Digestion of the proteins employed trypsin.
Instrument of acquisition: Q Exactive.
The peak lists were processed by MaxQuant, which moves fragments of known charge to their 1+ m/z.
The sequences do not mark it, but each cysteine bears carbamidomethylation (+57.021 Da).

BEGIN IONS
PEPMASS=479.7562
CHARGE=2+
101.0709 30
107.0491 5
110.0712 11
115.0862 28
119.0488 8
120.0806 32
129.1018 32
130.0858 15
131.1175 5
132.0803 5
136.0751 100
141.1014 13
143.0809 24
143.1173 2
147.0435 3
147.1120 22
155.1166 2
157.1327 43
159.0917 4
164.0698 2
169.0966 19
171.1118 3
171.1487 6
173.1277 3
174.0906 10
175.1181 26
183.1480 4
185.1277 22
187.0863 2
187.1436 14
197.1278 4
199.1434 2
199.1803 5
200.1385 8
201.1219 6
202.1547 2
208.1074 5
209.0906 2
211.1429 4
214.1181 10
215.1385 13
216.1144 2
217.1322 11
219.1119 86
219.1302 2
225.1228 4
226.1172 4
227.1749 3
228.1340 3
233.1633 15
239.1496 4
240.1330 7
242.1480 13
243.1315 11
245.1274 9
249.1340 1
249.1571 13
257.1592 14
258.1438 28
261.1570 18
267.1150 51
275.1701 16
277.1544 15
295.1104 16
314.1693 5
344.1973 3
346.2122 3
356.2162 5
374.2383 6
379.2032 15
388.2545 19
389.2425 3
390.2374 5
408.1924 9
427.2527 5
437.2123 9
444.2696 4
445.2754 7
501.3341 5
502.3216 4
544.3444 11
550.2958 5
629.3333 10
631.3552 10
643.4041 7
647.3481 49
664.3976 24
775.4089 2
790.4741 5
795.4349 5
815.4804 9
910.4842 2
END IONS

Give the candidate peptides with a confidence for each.
YMYLLQK (99%)

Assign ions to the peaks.
y1 (147.1120), y2 (275.1701), y3 (388.2545), y4 (501.3341), y5 (664.3976), y6 (795.4349), b2 (295.1104), y1-18 (129.1018), y1-17 (130.0858), y2-18 (257.1592), y2-17 (258.1438), a2 (267.1150), int YLL (390.2374), int MYL (408.1924), immonium Q (101.0709), immonium Y (136.0751)